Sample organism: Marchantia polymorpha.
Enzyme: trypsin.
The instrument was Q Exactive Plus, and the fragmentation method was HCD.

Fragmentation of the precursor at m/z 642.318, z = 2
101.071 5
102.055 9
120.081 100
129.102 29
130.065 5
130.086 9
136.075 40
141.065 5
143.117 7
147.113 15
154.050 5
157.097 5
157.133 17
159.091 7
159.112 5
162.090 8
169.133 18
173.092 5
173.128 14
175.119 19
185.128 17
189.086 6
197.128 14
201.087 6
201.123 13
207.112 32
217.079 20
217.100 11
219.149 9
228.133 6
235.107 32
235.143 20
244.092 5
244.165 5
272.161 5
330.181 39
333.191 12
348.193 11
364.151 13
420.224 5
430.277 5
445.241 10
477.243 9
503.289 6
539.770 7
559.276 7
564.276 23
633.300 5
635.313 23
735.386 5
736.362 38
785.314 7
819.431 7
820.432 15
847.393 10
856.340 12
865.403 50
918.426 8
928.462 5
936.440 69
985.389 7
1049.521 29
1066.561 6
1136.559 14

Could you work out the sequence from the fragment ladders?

Precursor (2+) at m/z 642.318: neutral mass 1282.621 Da.

The y-ion series, read from the C-terminus, with a start of 19.018 (water plus a proton):
y1 147.113: +128.095 = K
y2 333.191: +186.078 = W
y3 420.224: +87.033 = S
y4 477.243: +57.019 = G
y5 564.276: +87.033 = S
y6 635.313: +71.037 = A
y7 736.362: +101.049 = T
y8 865.403: +129.041 = E
y9 936.440: +71.037 = A
y10 1049.521: +113.081 = L/I
y11 1136.559: +87.038 = S
Subtracting the last y ion from MH+: 147.07 = F

b ladder (N-terminus first), start = proton (1.007):
b2 235.107: +234.100 = perhaps A + Y, or F + S, or H + P (order unknown)
b3 348.193: +113.086 = L/I

matched_peptide = FSLAETASGSWK; calculated_mass = 1282.619 Da. The masses do not tell L from I, so that choice is not read from the ladders.

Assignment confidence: firm, 99%
Peak assignments: y1 at 147.113; y2 at 333.191; y3 at 420.224; y4 at 477.243; y5 at 564.276; y6 at 635.313; y7 at 736.362; y8 at 865.403; y9 at 936.440; y10 at 1049.521; y11 at 1136.559; b2 at 235.107; b3 at 348.193; y1-H2O at 129.102; y1-NH3 at 130.086; y8-H2O at 847.393; y9-H2O at 918.426; b3-H2O at 330.181; a2 at 207.112; int(LA-CO) at 157.133; int(TA) at 173.092; int(SL-CO) at 173.128; int(LA) at 185.128; int(AE) at 201.087; int(SL) at 201.123; int(SLA) at 272.161; imm E at 102.055; imm F at 120.081; imm W at 159.091